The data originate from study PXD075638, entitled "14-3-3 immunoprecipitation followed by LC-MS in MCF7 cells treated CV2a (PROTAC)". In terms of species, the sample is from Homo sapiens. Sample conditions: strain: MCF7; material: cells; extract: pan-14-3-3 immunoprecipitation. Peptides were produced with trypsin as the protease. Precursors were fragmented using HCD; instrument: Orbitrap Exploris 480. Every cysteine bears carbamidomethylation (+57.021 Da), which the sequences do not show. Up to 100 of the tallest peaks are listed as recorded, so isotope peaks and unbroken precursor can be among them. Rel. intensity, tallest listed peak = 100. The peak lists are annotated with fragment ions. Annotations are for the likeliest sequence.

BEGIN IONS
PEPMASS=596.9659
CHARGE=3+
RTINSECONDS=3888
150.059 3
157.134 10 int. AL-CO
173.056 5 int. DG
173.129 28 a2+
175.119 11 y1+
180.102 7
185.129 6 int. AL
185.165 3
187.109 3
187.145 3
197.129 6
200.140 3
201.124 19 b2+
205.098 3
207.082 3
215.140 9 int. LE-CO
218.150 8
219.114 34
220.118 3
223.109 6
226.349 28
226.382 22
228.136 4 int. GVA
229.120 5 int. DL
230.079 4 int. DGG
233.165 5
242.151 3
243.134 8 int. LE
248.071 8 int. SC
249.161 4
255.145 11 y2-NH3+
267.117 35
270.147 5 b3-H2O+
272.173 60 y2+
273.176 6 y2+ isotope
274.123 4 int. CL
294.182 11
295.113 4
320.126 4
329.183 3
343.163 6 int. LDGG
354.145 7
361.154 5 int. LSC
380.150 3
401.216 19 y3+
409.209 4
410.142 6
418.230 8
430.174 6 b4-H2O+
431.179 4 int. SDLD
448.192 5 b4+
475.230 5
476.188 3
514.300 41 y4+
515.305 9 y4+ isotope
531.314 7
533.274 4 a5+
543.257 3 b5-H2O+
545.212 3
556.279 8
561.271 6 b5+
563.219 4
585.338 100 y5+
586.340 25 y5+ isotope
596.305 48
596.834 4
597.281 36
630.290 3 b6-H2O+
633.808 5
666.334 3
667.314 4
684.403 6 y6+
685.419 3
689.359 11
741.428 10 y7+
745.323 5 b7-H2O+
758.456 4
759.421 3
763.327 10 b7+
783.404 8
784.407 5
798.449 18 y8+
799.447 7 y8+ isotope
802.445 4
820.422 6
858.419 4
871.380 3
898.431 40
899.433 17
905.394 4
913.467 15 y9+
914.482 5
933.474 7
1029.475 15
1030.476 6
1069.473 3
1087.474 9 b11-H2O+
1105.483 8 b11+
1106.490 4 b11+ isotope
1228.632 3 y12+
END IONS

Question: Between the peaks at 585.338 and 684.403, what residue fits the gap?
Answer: Delta = 99.065; match: valine (V) (residue mass 99.068).

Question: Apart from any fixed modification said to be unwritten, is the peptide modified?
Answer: No modifications to list.

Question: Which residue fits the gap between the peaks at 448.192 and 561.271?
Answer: A gap of 113.079 fits leucine or isoleucine (L/I), residue mass 113.084.

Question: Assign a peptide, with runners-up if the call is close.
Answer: SLSCLSDLDGGVALEPR
Estimated confidence: 99%

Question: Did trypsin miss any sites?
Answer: No missed sites.

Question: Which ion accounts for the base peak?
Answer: m/z 585.338 corresponds to y5+, i.e. the last 5 residues (ALEPR), charge 1+.

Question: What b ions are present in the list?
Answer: b2, b4, b5, b7 and b11.